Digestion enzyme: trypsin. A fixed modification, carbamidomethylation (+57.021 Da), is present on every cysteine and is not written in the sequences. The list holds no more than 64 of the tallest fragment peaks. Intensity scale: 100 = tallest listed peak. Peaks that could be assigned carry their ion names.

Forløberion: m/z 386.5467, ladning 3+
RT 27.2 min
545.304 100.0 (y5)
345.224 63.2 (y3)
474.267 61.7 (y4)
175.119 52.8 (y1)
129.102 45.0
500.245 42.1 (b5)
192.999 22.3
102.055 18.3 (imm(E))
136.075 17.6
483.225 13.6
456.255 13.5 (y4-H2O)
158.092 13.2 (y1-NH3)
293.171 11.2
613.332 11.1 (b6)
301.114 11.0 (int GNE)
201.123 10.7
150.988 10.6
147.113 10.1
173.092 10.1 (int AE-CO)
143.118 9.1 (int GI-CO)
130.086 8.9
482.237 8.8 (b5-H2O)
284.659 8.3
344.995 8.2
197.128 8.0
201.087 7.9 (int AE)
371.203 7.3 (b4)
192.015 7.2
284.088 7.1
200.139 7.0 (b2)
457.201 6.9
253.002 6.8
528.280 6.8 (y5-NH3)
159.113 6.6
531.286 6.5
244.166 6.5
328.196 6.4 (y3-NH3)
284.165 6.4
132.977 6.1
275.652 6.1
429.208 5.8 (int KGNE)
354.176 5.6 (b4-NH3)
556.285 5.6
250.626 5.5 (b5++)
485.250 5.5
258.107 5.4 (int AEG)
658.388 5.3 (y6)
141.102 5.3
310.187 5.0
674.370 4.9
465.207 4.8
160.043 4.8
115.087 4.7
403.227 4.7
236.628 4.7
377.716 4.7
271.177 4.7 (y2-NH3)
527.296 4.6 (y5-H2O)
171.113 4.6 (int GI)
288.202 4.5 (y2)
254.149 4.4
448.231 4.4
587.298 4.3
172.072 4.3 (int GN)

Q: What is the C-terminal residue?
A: R, that is, arginine.

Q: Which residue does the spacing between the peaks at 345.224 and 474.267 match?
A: The two peaks differ by 129.043; this matches glutamate (E), residue mass 129.043.

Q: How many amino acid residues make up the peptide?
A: Residues: 11.

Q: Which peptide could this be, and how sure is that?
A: {"AKGNELAEGIR": 0.98}

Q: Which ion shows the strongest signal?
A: The ion observed at m/z 545.304 is y5. It represents the last 5 residues (AEGIR), charge 1+.

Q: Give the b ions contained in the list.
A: b2, b4, b5 and b6.

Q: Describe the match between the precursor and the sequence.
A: Referenced to the computed m/z of 386.5473, the error is -1.5 ppm.

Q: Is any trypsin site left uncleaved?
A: The peptide has 1, after K2.